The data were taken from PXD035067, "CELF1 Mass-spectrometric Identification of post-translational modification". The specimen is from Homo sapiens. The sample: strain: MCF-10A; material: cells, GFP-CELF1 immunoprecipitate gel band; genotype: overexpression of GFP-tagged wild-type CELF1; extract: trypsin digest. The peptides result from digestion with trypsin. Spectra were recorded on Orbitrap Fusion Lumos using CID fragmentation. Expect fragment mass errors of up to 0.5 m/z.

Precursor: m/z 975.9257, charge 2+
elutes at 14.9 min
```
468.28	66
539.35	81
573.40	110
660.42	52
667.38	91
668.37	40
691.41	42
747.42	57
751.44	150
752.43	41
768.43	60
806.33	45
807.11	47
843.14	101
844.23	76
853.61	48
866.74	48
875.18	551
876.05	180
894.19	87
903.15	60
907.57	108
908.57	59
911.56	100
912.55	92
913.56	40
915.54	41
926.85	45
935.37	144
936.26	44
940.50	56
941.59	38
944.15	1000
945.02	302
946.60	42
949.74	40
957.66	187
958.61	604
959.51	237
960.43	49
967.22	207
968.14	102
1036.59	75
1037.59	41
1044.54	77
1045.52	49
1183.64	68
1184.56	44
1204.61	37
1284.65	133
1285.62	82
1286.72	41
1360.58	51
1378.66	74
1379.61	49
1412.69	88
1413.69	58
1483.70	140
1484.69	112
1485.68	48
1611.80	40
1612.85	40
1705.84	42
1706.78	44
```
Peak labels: b4 (468.28); b5 (539.35); y5 (573.40); y6 (660.42); b6 (667.38); b6 M+1 (668.37); y7 (747.42); b7-NH3 (751.44); b7-NH3 M+1 (752.43); b7 (768.43); y16 2+ (875.18); y9 (907.57); y9 M+1 (908.57); b8 (915.54); y17 2+ (940.50); parent-H2O 2+ (967.22); y10 (1036.59); y10 M+1 (1037.59); b9 (1044.54); b9 M+1 (1045.52); y11 (1183.64); y11 M+1 (1184.56); b11 (1204.61); y12 (1284.65); y12 M+1 (1285.62); b13-H2O (1360.58); b13 (1378.66); b13 M+1 (1379.61); y13 (1412.69); y13 M+1 (1413.69); y14 (1483.70); y14 M+1 (1484.69); y15 (1611.80); y15 M+1 (1612.85); b16 (1705.84); b16 M+1 (1706.78)
Top candidate: AMHQAQTM[+15.9949]EGCSSPMVVK
Estimated probability: 99%
Modifications: oxidation on M8
Theoretical neutral mass: 1949.8468 Da
Precursor mass error: -5.1 ppm
Explained intensity: 44%
Protein: CUGBP Elav-like family member 1 (CELF1, Q92879)
Position in protein: 167-184
Order not fixed by the main ion series: G10-C11, P14-V16, V17-K18